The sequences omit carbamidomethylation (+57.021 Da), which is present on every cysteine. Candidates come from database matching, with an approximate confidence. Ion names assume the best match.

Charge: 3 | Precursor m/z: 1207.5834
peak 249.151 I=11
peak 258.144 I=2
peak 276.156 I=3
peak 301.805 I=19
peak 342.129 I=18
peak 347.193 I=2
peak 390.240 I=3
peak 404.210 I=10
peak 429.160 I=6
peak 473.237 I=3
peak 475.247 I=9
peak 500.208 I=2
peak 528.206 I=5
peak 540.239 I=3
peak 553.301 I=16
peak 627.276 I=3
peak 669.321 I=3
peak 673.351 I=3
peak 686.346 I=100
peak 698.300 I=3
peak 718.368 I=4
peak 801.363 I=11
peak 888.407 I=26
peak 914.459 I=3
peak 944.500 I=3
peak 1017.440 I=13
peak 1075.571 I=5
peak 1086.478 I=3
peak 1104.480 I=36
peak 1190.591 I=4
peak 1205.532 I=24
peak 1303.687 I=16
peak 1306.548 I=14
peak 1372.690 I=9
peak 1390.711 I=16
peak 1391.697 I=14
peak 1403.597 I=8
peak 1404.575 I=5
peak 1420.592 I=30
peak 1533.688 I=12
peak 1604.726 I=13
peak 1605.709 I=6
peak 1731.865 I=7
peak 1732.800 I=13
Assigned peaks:
276.156	y2 +EK
347.193	y3 +A
404.210	y4 +G
475.247	y5 +A
686.346	y7 +PN
801.363	y8 +D
888.407	y9 +S
1017.440	y10 +E
1104.480	y11 +S
1205.532	y12 +T
1306.548	y13 +T
1420.592	y14 +N
1533.688	y15 +L
1604.726	y16 +A
390.240	b3 +YII
718.368	b7
1075.571	b10 +PFL
1190.591	b11 +D
1303.687	b12 +L
1390.711	b13 +S
1731.865	b16 +PED
258.144	y2-H2O
669.321	y7-NH3
1086.478	y11-H2O
1403.597	y14-NH3
944.500	b9-H2O
1372.690	b13-H2O
342.129	internal-PED
429.160	internal-SPED
473.237	internal-PFLD
528.206	internal-PEDW
540.239	internal-PNAGAE
627.276	internal-PEDWV
673.351	internal-PFLDLS
Candidate sequences:
#1 YIISGPSPFLDLSPEDWVALNTTSESDPNAGAEK: confident
Modifications: none; Chemical formula: C161H242N38O57; Precursor mass error: +2.1 ppm; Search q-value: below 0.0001

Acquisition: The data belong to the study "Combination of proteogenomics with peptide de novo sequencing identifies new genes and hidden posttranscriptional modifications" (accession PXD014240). The material is from Sordaria macrospora. Protein cleavage by trypsin.